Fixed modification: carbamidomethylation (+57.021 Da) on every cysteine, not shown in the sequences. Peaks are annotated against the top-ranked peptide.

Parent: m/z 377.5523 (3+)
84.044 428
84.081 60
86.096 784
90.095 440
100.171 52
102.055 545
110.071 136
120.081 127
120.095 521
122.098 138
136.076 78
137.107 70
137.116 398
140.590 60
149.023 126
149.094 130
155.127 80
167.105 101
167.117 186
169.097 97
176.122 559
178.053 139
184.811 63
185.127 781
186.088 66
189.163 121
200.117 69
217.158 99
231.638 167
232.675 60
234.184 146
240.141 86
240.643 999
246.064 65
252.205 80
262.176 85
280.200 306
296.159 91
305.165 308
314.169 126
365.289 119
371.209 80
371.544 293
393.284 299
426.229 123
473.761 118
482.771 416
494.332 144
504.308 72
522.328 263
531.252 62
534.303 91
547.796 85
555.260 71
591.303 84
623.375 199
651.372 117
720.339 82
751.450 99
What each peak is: y1 at 185.127 | y2 2+ at 176.122 | y3 2+ at 240.643 | y4 2+ at 305.165 | y6 2+ at 426.229 | y7 2+ at 482.771 | b2 at 280.200 | b3 at 393.284 | b4 at 522.328 | b5 at 651.372 | b7 2+ at 473.761 | y1-H2O at 167.117 | y3-H2O 2+ at 231.638 | y4-H2O 2+ at 296.159 | a2 at 252.205 | a3 at 365.289 | a4 at 494.332 | a5 at 623.375 | imm E-H2O at 84.044 | imm L/I at 86.096 | imm E at 102.055
Proposed sequence: R(+10)LLEEER(+10)R(+10) (0.99)
Monoisotopic mass: 1129.6346 Da; Precursor mass error: +0.4 ppm; Species: Homo sapiens; Measured neutral mass: 1129.635 Da

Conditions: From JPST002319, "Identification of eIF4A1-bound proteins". The sample was obtained from Homo sapiens. The sample: strain: HEK293; material: cells; extract: streptavidin pulldown; silac mix: light naive cells vs heavy SBP-tagged eIF4A1-expressing cells. Digestion of the proteins employed trypsin. The mass spectrometer used for acquisition was Q Exactive.